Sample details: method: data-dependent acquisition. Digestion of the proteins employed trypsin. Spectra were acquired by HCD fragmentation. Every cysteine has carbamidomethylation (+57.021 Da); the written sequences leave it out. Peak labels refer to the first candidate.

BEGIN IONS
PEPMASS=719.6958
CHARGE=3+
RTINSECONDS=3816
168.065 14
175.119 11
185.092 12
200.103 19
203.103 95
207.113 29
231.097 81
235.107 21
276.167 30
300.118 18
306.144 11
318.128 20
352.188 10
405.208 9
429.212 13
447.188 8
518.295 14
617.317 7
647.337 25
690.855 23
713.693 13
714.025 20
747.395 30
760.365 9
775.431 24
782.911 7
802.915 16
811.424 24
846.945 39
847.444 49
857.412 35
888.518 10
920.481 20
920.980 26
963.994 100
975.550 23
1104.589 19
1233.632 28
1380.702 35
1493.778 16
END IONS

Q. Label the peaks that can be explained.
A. y1 175.119, internal AQ 200.103, a2 203.103, internal SF-CO 207.113, b2 231.097, internal SF 235.107, y2 276.167, b3-H2O 300.118, internal SFA 306.144, b3 318.128, y3 405.208, b4-H2O 447.188, y4 518.295, y10++ 617.317, y5 647.337, y11++ 690.855, p-H2O+++ 713.693, p-NH3+++ 714.025, y12++ 747.395, y6 775.431, y13-NH3++ 802.915, y13++ 811.424, y14++ 846.945, y14++ 13C 847.444, y7 888.518, y15++ 920.481, y15++ 13C 920.980, y16++ 963.994, y8 975.550, y9 1104.589, y10 1233.632, y11 1380.702, y12 1493.778

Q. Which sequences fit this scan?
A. TESFAQLFEESLKEIETR (prob. 99%)

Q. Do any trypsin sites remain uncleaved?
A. Yes, 1: after K13.

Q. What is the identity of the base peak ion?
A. The peak at m/z 963.994 is y16++: the last 16 residues (SFAQLFEESLKEIETR), charge 2+.